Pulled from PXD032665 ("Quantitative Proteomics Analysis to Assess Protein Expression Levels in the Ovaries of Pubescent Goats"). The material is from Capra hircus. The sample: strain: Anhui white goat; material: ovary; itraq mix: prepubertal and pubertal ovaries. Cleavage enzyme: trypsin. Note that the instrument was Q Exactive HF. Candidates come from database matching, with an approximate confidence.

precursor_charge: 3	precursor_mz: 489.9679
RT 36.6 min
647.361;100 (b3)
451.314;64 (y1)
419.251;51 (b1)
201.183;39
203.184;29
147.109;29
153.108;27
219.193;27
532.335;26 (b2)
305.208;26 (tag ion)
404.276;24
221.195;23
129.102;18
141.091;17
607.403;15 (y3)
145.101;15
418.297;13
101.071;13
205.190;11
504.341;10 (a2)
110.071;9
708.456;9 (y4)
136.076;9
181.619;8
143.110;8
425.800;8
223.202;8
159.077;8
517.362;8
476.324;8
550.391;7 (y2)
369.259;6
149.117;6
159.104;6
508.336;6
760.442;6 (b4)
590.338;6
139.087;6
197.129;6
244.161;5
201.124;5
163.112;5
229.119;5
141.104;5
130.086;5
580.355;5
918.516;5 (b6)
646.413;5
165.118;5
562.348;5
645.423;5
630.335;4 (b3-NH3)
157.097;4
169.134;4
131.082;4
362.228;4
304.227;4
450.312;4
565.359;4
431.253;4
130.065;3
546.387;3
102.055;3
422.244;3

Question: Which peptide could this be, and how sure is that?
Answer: (+304.21)-NLDITGVK(+304.21)
Match confidence: 0.99